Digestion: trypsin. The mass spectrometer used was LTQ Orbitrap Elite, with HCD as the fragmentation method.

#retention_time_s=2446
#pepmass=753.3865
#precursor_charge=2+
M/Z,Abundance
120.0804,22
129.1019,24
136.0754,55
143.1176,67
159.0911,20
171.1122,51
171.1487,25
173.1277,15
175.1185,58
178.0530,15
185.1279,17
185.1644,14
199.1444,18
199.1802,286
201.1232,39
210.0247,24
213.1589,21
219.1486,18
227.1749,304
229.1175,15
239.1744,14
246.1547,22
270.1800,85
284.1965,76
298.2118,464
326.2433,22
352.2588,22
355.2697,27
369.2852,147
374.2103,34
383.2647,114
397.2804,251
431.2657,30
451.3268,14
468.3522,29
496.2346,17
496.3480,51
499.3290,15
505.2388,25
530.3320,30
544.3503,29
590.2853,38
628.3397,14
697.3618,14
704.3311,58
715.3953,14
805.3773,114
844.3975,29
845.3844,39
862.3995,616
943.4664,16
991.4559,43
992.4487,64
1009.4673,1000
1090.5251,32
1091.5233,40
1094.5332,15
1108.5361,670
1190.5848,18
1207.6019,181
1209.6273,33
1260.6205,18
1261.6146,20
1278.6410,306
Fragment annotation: [(175.1185, "y1 +R"), (1108.5361, "y10"), (227.1749, "b2 +II"), (284.1965, "b3 +G"), (1091.5233, "y10-NH3"), (199.1802, "a2"), (120.0804, "imm(F)")]
Assignment: IIGGGMPVGC(cam)FGGKR
Assignment confidence: medium, 80%
Another precursor seems to contribute: LIAVVFGTNSEQAR (2+, m/z 752.91): y2 246.1547, b3 298.2118, b4 397.2804, b5 496.3480, y5 590.2853, y6 704.3311, y7 805.3773, y8 862.3995, y9 1009.4673, y11 1207.6019, y12 1278.6410